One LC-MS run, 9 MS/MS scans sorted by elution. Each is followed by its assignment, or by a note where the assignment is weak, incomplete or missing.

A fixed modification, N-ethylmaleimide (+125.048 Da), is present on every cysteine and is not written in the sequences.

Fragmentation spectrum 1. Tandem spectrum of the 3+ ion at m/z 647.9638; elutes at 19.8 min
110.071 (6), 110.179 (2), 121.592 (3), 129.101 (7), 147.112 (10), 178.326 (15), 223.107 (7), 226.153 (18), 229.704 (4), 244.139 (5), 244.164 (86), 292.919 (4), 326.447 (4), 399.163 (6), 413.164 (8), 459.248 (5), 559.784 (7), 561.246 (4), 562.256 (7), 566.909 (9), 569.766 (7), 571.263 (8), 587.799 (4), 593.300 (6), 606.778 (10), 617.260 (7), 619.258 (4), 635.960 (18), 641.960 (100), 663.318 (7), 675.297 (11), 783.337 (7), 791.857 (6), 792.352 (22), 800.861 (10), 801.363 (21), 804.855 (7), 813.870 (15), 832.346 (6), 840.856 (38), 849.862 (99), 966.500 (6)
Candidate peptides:
1. SYEQRHPGEQLPHDPK with an aluminium ion in place of three protons (+23.958 Da) (unlocalised) | possible, 40%
2. anything else | possible, 60%
Fragment ions: 147.11: y1, 244.16: y2, 593.30: y5, 571.26: y10++, 801.36: b6, 675.30: b11++, 792.35: b13++, 849.86: b14++, 129.10: y1-H2O, 226.15: y2-H2O, 562.26: y10-H2O++, 783.34: b13-H2O++, 840.86: b14-H2O++, 223.11: a2, 641.96: prec-H2O+++, 110.07: immonium H

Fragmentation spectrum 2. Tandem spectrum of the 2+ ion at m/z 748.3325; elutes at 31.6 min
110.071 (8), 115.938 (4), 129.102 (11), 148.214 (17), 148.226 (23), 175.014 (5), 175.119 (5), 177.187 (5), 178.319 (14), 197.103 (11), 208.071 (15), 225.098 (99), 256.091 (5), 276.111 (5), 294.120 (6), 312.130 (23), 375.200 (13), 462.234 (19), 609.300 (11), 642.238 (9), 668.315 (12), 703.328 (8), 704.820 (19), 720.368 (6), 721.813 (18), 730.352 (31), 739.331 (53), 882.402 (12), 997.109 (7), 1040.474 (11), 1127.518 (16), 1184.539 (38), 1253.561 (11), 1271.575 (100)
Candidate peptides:
1. SHSGSGTSWFSGGNK | confident, 99%
Error: +1.1 ppm
Order taken from the database: G6-T7, S8-W9, G12-K15
Fragment ions: 375.20: y4, 462.23: y5, 609.30: y6, 882.40: y8, 1040.47: y10, 1127.52: y11, 1184.54: y12, 1271.58: y13, 704.82: y14++, 225.10: b2, 312.13: b3, 129.10: y1-H2O, 1253.56: y13-H2O, 294.12: b3-H2O, 197.10: a2, 739.33: prec-H2O++, 110.07: immonium H

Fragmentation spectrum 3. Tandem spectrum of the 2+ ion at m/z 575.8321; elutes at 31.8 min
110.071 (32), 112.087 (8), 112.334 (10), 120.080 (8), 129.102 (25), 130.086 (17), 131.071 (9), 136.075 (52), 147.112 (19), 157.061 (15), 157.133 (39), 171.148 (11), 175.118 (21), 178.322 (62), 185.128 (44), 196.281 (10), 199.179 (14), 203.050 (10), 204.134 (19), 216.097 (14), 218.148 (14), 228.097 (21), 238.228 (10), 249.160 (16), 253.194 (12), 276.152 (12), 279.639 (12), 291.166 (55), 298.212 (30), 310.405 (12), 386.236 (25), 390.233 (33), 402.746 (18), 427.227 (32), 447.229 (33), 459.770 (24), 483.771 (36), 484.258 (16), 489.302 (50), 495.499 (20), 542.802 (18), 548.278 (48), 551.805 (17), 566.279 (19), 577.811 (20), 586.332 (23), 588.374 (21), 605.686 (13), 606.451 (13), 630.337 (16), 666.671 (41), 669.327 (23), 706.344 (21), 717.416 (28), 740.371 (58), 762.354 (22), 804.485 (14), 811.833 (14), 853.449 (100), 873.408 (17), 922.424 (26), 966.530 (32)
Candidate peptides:
1. ALILANHAAEK | confident, 99%
Error: -0.8 ppm
Order taken from the database: A1-L2, N6-A8
Fragment ions: 147.11: y1, 276.15: y2, 669.33: y6, 740.37: y7, 853.45: y8, 427.23: y8++, 966.53: y9, 483.77: y9++, 185.13: b2, 298.21: b3, 804.49: b8, 402.75: b8++, 129.10: y1-H2O, 130.09: y1-NH3, 157.13: a2, 110.07: immonium H

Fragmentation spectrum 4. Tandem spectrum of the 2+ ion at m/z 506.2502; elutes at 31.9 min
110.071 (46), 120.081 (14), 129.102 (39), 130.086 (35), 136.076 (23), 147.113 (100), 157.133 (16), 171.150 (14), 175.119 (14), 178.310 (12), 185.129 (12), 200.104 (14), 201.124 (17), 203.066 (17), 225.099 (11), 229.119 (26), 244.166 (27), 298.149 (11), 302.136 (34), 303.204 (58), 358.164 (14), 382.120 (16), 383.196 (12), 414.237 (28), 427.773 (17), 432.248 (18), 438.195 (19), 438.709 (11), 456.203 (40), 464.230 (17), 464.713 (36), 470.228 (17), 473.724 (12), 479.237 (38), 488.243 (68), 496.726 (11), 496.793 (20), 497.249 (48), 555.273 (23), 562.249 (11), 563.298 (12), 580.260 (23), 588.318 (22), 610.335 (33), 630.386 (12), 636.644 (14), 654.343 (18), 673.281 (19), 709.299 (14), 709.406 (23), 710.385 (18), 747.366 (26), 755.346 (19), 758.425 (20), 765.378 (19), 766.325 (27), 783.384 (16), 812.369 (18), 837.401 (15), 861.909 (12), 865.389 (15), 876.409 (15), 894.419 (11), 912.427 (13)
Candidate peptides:
1. VEEVVEGVK with an aluminium ion in place of three protons (+23.958 Da) (unlocalised) | probable, 90%
Fragment ions: 147.11: y1, 303.20: y3, 432.25: y4, 630.39: y6, 783.38: y7, 912.43: y8, 229.12: b2, 382.12: b3, 580.26: b5, 709.30: b6, 766.33: b7, 865.39: b8, 129.10: y1-H2O, 130.09: y1-NH3, 414.24: y4-H2O, 765.38: y7-H2O, 894.42: y8-H2O, 562.25: b5-H2O, 201.12: a2, 837.40: a8, 497.25: prec-H2O++

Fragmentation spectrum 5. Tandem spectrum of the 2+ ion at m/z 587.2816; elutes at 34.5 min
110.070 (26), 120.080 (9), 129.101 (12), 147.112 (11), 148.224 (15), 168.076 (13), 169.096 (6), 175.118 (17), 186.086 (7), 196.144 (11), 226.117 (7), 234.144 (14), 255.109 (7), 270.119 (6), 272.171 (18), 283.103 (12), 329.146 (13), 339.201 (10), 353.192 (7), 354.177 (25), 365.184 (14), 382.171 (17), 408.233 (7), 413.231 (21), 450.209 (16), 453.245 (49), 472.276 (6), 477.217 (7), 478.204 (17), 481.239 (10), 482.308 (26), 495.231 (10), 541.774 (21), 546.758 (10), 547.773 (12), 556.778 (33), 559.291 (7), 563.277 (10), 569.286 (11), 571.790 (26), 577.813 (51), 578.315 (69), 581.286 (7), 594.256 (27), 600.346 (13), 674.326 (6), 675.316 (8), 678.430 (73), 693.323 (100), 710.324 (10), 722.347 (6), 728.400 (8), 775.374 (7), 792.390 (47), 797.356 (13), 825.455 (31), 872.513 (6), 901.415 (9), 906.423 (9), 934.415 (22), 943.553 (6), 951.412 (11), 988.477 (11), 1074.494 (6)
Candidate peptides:
1. GGAN(-nh3)VVVNDMSK | likely, 75%
2. anything else | unlikely, 25%
Fragment ions: 147.11: y1, 234.14: y2, 365.18: y3, 594.26: y5, 693.32: y6, 792.39: y7, 988.48: y9, 186.09: b3, 283.10: b4, 382.17: b5, 481.24: b6, 129.10: y1-H2O, 675.32: y6-H2O, 775.37: y7-NH3, 168.08: b3-H2O, 563.28: b7-NH3, 255.11: a4, 354.18: a5, 453.25: a6, 329.15: internal-VND

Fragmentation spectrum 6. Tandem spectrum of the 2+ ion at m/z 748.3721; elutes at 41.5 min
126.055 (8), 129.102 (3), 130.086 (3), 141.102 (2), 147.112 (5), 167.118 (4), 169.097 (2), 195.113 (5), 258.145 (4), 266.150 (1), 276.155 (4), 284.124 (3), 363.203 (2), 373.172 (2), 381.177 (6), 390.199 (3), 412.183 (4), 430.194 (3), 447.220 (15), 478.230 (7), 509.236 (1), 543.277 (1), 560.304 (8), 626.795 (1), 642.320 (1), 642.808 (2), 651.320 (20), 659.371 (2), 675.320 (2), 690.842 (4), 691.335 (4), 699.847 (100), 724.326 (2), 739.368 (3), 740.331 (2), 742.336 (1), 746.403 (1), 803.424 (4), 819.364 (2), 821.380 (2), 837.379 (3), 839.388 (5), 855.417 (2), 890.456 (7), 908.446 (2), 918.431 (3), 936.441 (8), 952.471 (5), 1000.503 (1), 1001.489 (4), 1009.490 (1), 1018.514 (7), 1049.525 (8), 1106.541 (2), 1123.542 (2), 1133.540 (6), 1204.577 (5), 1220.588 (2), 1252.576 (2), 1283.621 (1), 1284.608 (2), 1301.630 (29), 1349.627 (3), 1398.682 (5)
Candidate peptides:
1. PPPADQSGSVIGNEK | confident, 99%
Error: -1.2 ppm
Order taken from the database: none
Fragment ions: 147.11: y1, 276.16: y2, 390.20: y3, 447.22: y4, 560.30: y5, 659.37: y6, 746.40: y7, 803.42: y8, 890.46: y9, 1018.51: y10, 1133.54: y11, 1204.58: y12, 1301.63: y13, 651.32: y13++, 1398.68: y14, 699.85: y14++, 195.11: b2, 363.20: b4, 478.23: b5, 837.38: b9, 936.44: b10, 1049.53: b11, 1106.54: b12, 1220.59: b13, 1349.63: b14, 129.10: y1-H2O, 130.09: y1-NH3, 258.15: y2-H2O, 373.17: y3-NH3, 430.19: y4-NH3, 543.28: y5-NH3, 1000.50: y10-H2O, 1001.49: y10-NH3, 1283.62: y13-H2O, 1284.61: y13-NH3, 642.32: y13-H2O++, 642.81: y13-NH3++, 690.84: y14-H2O++, 691.34: y14-NH3++, 819.36: b9-H2O, 918.43: b10-H2O, 167.12: a2, 908.45: a10, 739.37: prec-H2O++, 141.10: internal-PA-CO, 169.10: internal-PA, 266.15: internal-PPA, 284.12: internal-PAD, 381.18: internal-PPAD, 412.18: internal-PADQ, 509.24: internal-PPADQ

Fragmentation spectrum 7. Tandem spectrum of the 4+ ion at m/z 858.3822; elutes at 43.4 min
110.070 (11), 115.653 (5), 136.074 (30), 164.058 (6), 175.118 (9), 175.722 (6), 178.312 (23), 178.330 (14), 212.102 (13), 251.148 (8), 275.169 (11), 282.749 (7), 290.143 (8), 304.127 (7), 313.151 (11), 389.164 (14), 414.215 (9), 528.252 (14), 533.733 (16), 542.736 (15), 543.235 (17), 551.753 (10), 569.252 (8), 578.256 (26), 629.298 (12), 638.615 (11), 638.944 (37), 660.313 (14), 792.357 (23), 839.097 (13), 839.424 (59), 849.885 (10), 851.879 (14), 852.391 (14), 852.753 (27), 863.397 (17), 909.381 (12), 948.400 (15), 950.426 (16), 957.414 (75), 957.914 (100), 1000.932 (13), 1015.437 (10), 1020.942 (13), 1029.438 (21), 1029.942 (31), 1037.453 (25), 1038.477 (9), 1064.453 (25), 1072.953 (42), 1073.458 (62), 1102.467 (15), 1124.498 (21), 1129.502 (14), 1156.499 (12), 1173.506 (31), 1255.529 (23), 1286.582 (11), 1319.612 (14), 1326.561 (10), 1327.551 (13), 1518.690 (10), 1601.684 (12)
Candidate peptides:
1. YPN(deam)HLSNSTSALSGSPNTSSTAMSSSAYTTHDR | possible, 45%
2. YPNHLSN(deam)STSALSGSPNTSSTAMSSSAYTTHDR | possible, 45%
Fragment ions for the first candidate: 175.12: y1, 290.14: y2, 528.25: y4, 629.30: y5, 792.36: y6, 863.40: y7, 950.43: y8, 1037.45: y9, 1124.50: y10, 1255.53: y11, 1326.56: y12, 1601.68: y15, 851.88: y16++, 957.41: y18++, 638.62: y18+++, 1000.93: y19++, 1029.44: y20++, 1072.95: y21++, 1129.50: y22++, 1015.44: b9, 1102.47: b10, 551.75: b10++, 1173.51: b11, 1286.58: b12, 948.40: y18-H2O++, 1020.94: y20-NH3++, 1064.45: y21-NH3++, 542.74: b10-H2O++, 543.24: b10-NH3++, 1156.50: b11-NH3, 578.26: b11-H2O++, 212.10: internal-PN, 251.15: internal-HL, 313.15: internal-PNT, 110.07: immonium H, 136.07: immonium Y, 957.91: y18++ isotope, 1029.94: y20++ isotope, 1073.46: y21++ isotope

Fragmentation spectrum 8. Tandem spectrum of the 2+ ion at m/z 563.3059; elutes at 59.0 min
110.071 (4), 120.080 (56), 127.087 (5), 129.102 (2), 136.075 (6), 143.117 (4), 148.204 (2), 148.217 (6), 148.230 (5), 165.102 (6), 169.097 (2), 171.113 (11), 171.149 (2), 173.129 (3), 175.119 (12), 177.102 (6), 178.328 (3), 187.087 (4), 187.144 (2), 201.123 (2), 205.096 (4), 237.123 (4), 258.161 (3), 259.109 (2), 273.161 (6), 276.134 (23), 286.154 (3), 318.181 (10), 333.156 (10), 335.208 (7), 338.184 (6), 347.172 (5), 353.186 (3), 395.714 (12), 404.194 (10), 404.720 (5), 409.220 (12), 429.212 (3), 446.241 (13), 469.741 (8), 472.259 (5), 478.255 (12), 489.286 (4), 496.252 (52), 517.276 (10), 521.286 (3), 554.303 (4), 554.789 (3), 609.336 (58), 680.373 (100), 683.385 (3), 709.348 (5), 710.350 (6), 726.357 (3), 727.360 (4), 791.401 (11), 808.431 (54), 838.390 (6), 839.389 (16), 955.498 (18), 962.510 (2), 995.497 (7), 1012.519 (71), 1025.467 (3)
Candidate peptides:
1. IGFQALSAYR | confident, 99%
Error: -0.5 ppm
Order taken from the database: none
Fragment ions: 175.12: y1, 338.18: y2, 409.22: y3, 496.25: y4, 609.34: y5, 680.37: y6, 808.43: y7, 404.72: y7++, 955.50: y8, 478.26: y8++, 1012.52: y9, 171.11: b2, 318.18: b3, 446.24: b4, 517.28: b5, 791.40: y7-NH3, 395.71: y7-H2O++, 469.74: y8-NH3++, 995.50: y9-NH3, 429.21: b4-NH3, 143.12: a2, 554.30: prec-H2O++, 554.79: prec-NH3++, 173.13: internal-LS-CO, 177.10: internal-GF-CO, 201.12: internal-LS, 205.10: internal-GF, 276.13: internal-FQ, 333.16: internal-GFQ, 347.17: internal-FQA, 404.19: internal-GFQA, 120.08: immonium F, 136.08: immonium Y

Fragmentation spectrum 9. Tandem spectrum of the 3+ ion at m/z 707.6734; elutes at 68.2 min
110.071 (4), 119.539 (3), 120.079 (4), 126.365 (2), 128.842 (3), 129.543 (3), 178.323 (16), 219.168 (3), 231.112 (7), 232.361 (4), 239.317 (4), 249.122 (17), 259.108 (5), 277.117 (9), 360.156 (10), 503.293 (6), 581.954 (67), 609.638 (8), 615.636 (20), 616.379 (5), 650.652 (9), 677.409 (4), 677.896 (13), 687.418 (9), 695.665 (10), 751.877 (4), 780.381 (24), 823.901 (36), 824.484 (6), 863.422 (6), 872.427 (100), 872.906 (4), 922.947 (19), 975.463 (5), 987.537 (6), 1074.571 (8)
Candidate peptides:
1. EFTPSGSCLSYHALSIGAR | confident, 99%
Error: -0.6 ppm
Order taken from the database: E1-F2, S7-L9, S15-R19
Fragment ions: 503.29: y5, 616.38: y6, 687.42: y7, 824.48: y8, 987.54: y9, 1074.57: y10, 751.88: y13++, 780.38: y14++, 823.90: y15++, 872.43: y16++, 581.95: y16+++, 922.95: y17++, 615.64: y17+++, 277.12: b2, 863.42: y16-H2O++, 259.11: b2-H2O, 360.16: b3-H2O, 249.12: a2, 110.07: immonium H, 120.08: immonium F

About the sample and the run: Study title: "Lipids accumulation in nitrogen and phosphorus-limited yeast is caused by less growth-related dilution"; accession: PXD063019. The study's record names Yarrowia lipolytica and Rhodotorula toruloides. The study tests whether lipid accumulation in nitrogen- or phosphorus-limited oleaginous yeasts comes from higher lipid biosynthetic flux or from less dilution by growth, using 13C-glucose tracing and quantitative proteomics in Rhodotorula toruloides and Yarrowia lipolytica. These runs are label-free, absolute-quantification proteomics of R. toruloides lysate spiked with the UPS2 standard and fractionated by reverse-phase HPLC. Recorded for this sample: strain: IFO0880; material: cells; method: label-free data-dependent acquisition, Orbitrap Fusion Lumos. Digestion was done with trypsin. Method used for fragmentation: HCD.